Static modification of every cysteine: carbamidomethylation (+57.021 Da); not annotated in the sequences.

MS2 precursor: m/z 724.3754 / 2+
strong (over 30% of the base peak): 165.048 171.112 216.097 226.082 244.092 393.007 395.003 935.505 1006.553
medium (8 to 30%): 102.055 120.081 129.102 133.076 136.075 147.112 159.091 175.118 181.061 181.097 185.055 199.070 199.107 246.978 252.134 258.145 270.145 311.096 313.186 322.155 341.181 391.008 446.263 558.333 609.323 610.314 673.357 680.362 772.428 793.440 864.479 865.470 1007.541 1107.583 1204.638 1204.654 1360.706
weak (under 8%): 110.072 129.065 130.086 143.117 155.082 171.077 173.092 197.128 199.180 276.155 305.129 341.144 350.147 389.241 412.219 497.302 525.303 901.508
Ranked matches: {"NEPTAAALAYGLEK": "99%"}
Chemical formula: C64H102N16O22
Calculated monoisotopic mass: 1446.7355 Da
Explained intensity: 39%
Bond coverage: 11 of 13
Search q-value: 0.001
From protein: Hsp70 family ATPase (DASC09_040250, A0AAV5QP65)
Position in protein: 195-208
Precursor neutral mass: 1446.736 Da
Termini: one end was not made by the enzyme
Labelled peaks: E immonium 102.055, y1-H2O 129.102, y1-NH3 130.086, Y immonium 136.075, y1 147.112, a2 216.097, b2-H2O 226.082, b2 244.092, int PTA-H2O 252.134, y2-H2O 258.145, int PTA 270.145, y2 276.155, b3 341.144, int PTAA 341.181, y3 389.241, int PTAAA 412.219, y4 446.263, int PTAAAL 525.303, y5 609.323, y6 680.362, y7 793.440, y8 864.479, y10 1006.553, y12 1204.654

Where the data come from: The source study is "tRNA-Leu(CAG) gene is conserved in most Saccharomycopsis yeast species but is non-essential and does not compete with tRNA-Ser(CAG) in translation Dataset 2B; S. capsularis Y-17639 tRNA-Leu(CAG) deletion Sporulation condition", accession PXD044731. The sample is from Saccharomycopsis capsularis. Conditions of this sample: strain: NRRL Y-17639; genotype: tRNA-Leu(CAG) deletion; material: cells; treatment: sporulation condition; medium: YM agar; time: 24 days at 25 °C. Digestion enzyme: trypsin. The instrument used was Q Exactive. Note that fragments of known charge are reported as if singly charged.